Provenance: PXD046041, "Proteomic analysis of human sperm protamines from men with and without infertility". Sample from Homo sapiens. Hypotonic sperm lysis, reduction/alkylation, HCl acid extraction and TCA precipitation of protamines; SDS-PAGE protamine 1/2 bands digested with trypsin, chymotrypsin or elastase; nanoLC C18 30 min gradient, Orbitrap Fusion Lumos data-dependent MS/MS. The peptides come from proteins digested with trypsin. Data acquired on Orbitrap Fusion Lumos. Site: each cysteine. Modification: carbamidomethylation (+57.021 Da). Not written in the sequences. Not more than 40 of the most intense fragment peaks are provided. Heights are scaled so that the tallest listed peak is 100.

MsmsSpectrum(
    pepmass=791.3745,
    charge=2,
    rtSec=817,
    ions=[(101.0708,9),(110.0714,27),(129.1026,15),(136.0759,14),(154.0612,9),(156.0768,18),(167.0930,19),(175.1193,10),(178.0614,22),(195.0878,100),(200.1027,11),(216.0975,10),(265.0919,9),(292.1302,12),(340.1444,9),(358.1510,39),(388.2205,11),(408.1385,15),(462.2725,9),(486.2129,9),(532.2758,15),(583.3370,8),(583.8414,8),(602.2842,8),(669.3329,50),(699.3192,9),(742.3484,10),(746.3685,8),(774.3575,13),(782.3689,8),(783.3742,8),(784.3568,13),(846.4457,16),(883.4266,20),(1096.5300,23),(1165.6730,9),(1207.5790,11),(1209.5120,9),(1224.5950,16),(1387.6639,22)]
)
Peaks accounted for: 156.0768 is y1 +H, 669.3329 is y5, 784.3568 is y6 +D, 883.4266 is y7 +V, 1096.5300 is y9 +NV, 1224.5950 is y10 +Q, 1387.6639 is y11 +Y, 195.0878 is b2 +GH, 358.1510 is b3 +Y, 486.2129 is b4 +Q, 699.3192 is b6 +NV, 1207.5790 is y10-NH3, 340.1444 is b3-H2O, 167.0930 is a2, 782.3689 is precursor-H2O++, 292.1302 is int(YQ), 101.0708 is imm. Q, 110.0714 is imm. H, 136.0759 is imm. Y
Call: GHYQNVVDVREEH
Match probability: 0.99
Not ruled out: none found
Elemental formula: C67H100N22O23 | Theoretical neutral mass: 1580.7332 Da | Matched intensity: 65% | Bond coverage: 7 of 12 | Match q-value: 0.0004 | Protein's organism: Homo sapiens